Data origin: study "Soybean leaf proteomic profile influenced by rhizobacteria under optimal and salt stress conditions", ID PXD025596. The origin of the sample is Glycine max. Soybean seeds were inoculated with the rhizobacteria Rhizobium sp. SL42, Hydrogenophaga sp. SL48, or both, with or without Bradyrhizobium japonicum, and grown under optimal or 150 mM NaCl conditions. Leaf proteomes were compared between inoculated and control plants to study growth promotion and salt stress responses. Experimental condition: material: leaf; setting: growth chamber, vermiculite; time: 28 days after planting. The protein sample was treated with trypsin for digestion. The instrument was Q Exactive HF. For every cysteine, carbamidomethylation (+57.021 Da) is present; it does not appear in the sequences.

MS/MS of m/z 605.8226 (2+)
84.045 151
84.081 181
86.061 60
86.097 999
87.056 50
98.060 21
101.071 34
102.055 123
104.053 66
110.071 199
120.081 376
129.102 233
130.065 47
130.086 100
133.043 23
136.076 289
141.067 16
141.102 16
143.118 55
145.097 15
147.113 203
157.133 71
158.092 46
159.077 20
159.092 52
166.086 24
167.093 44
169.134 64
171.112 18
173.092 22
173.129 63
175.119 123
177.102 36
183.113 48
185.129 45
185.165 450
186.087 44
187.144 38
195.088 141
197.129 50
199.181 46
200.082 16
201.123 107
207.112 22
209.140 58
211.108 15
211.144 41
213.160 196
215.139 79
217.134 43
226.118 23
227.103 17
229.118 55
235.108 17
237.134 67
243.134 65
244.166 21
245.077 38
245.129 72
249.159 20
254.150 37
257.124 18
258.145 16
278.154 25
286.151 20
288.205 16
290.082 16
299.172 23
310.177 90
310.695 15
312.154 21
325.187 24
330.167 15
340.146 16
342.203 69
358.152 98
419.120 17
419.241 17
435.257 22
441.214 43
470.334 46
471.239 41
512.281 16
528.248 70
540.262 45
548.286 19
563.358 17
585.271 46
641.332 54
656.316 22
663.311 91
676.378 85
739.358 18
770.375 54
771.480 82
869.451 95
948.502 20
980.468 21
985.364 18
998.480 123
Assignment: VLEVELSMYK
Confidence in the match: 0.99
Calculated monoisotopic mass: 1209.6315 Da | Intensity explained: 56% | Cleavages seen: 8 of 9 | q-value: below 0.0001 | Measured neutral mass: 1209.631 Da
Labelled peaks: [(86.097, "immonium L/I"), (185.165, "a2"), (136.076, "immonium Y"), (129.102, "y1-H2O"), (147.113, "y1"), (213.160, "b2"), (84.081, "immonium K-NH3"), (84.045, "immonium E-H2O"), (102.055, "immonium E"), (998.480, "y8"), (201.123, "int. LS"), (130.086, "y1-NH3"), (869.451, "y7"), (310.177, "y2"), (215.139, "int. LE-CO"), (528.248, "y4"), (342.203, "b3"), (104.053, "immonium M"), (243.134, "int. LE"), (173.129, "int. LS-CO"), (229.118, "int. EV"), (641.332, "y5"), (770.375, "y6"), (183.113, "int. LS-H2O"), (441.214, "y3"), (312.154, "int. ELS-H2O"), (980.468, "y8-H2O"), (211.108, "int. EV-H2O"), (330.167, "int. ELS")]